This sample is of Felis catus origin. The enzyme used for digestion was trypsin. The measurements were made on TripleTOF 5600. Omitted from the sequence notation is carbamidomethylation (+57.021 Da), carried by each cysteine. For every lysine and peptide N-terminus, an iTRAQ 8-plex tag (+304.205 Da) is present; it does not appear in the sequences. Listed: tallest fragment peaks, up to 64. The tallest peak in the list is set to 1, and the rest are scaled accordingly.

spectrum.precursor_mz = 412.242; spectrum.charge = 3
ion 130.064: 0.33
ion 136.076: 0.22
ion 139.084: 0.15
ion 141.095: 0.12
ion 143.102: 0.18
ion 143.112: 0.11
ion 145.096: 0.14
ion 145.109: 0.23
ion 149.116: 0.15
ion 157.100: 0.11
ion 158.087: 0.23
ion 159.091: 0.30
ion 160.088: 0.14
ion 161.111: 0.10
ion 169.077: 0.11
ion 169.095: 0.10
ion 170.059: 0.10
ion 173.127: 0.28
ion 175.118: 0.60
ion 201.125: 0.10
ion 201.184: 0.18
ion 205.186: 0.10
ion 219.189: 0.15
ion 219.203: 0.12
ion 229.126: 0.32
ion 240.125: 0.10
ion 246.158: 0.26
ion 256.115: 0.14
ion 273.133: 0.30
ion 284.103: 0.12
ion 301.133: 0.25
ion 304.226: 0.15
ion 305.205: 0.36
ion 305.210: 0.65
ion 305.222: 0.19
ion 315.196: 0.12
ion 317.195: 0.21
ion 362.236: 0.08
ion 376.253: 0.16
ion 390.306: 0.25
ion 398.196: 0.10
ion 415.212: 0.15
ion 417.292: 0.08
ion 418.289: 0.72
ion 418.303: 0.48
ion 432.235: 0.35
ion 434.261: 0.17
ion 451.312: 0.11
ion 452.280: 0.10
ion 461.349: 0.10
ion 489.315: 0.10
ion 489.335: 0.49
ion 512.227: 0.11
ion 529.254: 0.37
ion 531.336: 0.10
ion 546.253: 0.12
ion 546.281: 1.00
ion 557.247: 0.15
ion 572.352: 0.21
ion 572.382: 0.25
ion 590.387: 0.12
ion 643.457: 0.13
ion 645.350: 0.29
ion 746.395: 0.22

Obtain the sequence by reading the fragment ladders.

A neutral mass of 1233.704 Da follows from the precursor at m/z 412.242 with charge 3+.

y ions, from the C-terminus, starting at water plus a proton (19.018):
y1 175.118: +156.100 = R
y2 246.158: +71.040 = A
y3 432.235: +186.077 = W
y4 546.281: +114.046 = N
y5 645.350: +99.069 = V
y6 746.395: +101.045 = T
Taking the last y ion from MH+ leaves 488.32 = a gap that fits A + L/I, after taking off the terminal +304.21 (order open)

b ions: N-terminus first, starting mass one proton (1.007):
b1 418.303: +417.296 = L/I with the terminal +304.21
b2 489.335: +71.032 = A
b3 590.387: +101.052 = T

This spectrum was matched to LATVNWAR, which has a computed mass of 1233.714 Da. Telling L from I takes more than these masses.

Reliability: 99%
Peaks accounted for: y4 = 546.281, y1 = 175.118, b2 = 489.335, b1 = 418.303, y4-NH3 = 529.254, y3 = 432.235, y2-NH3 = 229.126, imm W = 159.091, y5 = 645.350, y2 = 246.158, b3-H2O = 572.382, a1 = 390.306, y6 = 746.395, y3-NH3 = 415.212, b3 = 590.387, a2 = 461.349